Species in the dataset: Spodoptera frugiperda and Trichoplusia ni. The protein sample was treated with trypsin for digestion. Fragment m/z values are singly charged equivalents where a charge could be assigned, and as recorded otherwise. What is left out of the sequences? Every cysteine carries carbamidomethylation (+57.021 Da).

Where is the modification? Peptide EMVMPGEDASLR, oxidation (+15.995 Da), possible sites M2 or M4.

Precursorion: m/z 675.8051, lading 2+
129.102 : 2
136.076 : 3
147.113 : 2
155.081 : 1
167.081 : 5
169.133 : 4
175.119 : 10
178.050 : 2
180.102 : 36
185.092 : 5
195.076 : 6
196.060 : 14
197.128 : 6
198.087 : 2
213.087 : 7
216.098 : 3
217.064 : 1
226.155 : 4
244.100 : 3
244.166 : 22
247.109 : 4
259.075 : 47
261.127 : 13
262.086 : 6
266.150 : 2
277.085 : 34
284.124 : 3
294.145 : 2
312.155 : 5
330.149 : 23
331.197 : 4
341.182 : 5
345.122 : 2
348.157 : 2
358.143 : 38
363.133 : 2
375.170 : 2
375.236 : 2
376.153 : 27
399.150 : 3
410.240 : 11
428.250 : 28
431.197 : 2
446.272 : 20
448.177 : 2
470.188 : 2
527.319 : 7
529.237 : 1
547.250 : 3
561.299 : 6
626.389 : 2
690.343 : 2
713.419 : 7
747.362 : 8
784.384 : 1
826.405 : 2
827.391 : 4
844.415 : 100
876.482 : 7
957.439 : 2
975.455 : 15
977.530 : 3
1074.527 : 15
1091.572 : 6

The location is M2: EM[Oxidation]VMPGEDASLR. There is a fit between b2 at 277.085, b3 at 376.153 and y9 at 975.455 and M2, and none between b2 at 277.085, b3 at 376.153 and y9 at 975.455 and M4.

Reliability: confident
Marked peaks: 175.119 = y1 | 375.236 = y3 | 446.272 = y4 | 561.299 = y5 | 690.343 = y6 | 747.362 = y7 | 844.415 = y8 | 975.455 = y9 | 1074.527 = y10 | 277.085 = b2 | 376.153 = b3 | 826.405 = y8-H2O | 827.391 = y8-NH3 | 957.439 = y9-H2O | 213.087 = b2-CH4SO | 259.075 = b2-H2O | 312.155 = b3-CH4SO | 358.143 = b3-H2O | 348.157 = a3 | 155.081 = PG internal | 247.109 = M[Oxidation]V internal | 284.124 = PGE internal | 399.150 = PGED internal | 470.188 = PGEDA internal